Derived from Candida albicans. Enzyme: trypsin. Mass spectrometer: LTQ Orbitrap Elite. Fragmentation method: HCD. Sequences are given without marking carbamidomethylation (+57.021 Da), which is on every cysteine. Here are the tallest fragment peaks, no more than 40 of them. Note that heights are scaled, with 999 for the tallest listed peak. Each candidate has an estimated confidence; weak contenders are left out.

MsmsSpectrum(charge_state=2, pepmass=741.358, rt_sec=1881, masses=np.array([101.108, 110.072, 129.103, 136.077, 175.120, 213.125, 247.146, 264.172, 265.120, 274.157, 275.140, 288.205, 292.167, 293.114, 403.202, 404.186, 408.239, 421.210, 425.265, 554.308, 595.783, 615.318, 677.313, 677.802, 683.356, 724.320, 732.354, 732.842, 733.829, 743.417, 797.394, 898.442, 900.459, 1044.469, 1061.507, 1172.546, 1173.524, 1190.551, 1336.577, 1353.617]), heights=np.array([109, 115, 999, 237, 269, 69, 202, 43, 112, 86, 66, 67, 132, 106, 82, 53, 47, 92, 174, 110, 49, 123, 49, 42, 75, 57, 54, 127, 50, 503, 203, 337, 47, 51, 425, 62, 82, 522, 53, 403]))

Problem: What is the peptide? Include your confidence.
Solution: KYEYTNEEHLR
P(correct): 0.99

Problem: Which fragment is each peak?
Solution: 101.108: a1; 110.072: imm. H; 136.077: imm. Y; 175.120: y1; 264.172: a2; 265.120: int. YT; 274.157: b2-H2O; 275.140: b2-NH3; 288.205: y2; 292.167: b2; 293.114: int. YE; 403.202: b3-H2O; 404.186: b3-NH3; 408.239: y3-NH3; 421.210: b3; 425.265: y3; 554.308: y4; 595.783: y9++; 677.313: y10++; 683.356: y5; 732.354: precursor-H2O++; 732.842: precursor-NH3++; 797.394: y6; 898.442: y7; 1061.507: y8; 1172.546: y9-H2O; 1173.524: y9-NH3; 1190.551: y9; 1336.577: y10-NH3; 1353.617: y10

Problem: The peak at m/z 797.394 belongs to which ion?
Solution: m/z 797.394, ion y6, the last 6 residues (NEEHLR), charge 1+.